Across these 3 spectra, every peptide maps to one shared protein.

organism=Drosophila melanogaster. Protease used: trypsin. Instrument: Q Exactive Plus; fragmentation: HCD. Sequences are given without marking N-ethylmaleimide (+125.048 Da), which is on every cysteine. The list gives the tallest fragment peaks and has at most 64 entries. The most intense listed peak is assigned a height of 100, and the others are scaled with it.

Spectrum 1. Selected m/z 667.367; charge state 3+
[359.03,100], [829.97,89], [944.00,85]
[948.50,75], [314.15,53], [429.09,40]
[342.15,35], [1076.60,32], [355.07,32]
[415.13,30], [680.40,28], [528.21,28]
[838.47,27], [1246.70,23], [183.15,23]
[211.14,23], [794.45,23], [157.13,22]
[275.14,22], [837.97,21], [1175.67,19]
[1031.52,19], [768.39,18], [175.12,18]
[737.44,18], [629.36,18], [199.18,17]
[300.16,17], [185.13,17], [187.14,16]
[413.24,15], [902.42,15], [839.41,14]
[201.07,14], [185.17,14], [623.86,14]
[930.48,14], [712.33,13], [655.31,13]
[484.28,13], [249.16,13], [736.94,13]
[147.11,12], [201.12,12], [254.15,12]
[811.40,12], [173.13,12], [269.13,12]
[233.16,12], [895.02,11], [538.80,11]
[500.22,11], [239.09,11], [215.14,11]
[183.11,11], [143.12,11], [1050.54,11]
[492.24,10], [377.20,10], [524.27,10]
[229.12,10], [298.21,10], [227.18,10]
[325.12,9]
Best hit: ICADIIAVKPDLVFTEK
How sure: secure, 99%
Not ruled out: n/a
Fragment ions: 147.11 -> y1, 377.20 -> y3, 524.27 -> y4, 948.50 -> y8, 1076.60 -> y9, 538.80 -> y9^2, 1175.67 -> y10, 1246.70 -> y11, 623.86 -> y11^2, 680.40 -> y12^2, 736.94 -> y13^2, 794.45 -> y14^2, 829.97 -> y15^2, 944.00 -> y16^2, 342.15 -> b2, 528.21 -> b4, 314.15 -> a2, 500.22 -> a4, 157.13 -> int IA-CO, 185.13 -> int IA, 199.18 -> int II-CO, 201.12 -> int DI-CO, 227.18 -> int II, 229.12 -> int DI, 298.21 -> int IIA, 300.16 -> int ADI, 413.24 -> int ADII, 415.13 -> int CAD, 737.44 -> y13^2 M+1

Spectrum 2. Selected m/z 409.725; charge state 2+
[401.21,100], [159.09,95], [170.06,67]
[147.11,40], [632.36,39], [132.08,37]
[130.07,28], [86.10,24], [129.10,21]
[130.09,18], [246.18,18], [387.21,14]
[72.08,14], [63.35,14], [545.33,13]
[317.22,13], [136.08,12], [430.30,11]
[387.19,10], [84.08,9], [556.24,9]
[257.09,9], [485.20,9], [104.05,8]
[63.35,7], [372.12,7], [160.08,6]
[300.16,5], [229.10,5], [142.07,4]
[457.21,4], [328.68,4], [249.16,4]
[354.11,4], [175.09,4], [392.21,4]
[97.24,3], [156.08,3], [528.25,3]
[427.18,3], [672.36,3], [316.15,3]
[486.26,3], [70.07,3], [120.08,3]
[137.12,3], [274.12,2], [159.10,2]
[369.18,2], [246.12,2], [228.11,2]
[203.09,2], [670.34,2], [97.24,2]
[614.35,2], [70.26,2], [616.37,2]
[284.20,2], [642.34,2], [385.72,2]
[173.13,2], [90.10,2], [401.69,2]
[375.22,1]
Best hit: WSDLAVK
How sure: secure, 99%
Not ruled out: n/a
Fragment ions: 147.11 -> y1, 246.18 -> y2, 317.22 -> y3, 430.30 -> y4, 545.33 -> y5, 632.36 -> y6, 274.12 -> b2, 129.10 -> y1-H2O, 130.09 -> y1-NH3, 614.35 -> y6-H2O, 246.12 -> a2, 401.21 -> precursor-NH3^2, 284.20 -> int LAV, 300.16 -> int DLA, 316.15 -> int SDL, 387.19 -> int SDLA, 72.08 -> imm. V, 84.08 -> imm. K-NH3, 86.10 -> imm. L/I, 159.09 -> imm. W

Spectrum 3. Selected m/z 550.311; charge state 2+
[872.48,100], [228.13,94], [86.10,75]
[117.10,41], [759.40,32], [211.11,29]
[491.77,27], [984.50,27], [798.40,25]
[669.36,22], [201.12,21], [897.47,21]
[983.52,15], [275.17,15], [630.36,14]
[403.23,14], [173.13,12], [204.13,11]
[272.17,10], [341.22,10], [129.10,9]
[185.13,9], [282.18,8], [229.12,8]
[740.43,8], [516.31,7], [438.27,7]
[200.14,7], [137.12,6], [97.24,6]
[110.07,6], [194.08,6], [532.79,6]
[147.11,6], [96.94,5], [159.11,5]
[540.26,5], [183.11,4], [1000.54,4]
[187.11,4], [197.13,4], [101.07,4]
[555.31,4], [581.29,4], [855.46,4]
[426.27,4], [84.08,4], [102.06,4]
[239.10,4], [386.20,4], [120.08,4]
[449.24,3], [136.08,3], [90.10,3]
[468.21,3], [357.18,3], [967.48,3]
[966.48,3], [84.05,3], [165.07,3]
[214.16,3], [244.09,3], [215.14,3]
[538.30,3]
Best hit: VQLENIQAGK
How sure: secure, 99%
Not ruled out: n/a
Fragment ions: 147.11 -> y1, 204.13 -> y2, 275.17 -> y3, 403.23 -> y4, 516.31 -> y5, 630.36 -> y6, 759.40 -> y7, 872.48 -> y8, 1000.54 -> y9, 228.13 -> b2, 341.22 -> b3, 129.10 -> y1-H2O, 187.11 -> y2-NH3, 386.20 -> y4-NH3, 855.46 -> y8-NH3, 983.52 -> y9-NH3, 491.77 -> y9-H2O^2, 211.11 -> b2-NH3, 200.14 -> a2, 244.09 -> int EN, 357.18 -> int LEN, 84.05 -> imm. E-H2O, 84.08 -> imm. K-NH3, 86.10 -> imm. L/I, 101.07 -> imm. Q, 102.06 -> imm. E

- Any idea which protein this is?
  T-complex protein 1 subunit gamma (CCT3, P48605).

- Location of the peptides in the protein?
  VQLENIQAGK (23-32), WSDLAVK (170-176), ICADIIAVKPDLVFTEK (280-296).

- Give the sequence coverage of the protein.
  The sequence coverage is 34 of 544 residues, equal to 6%.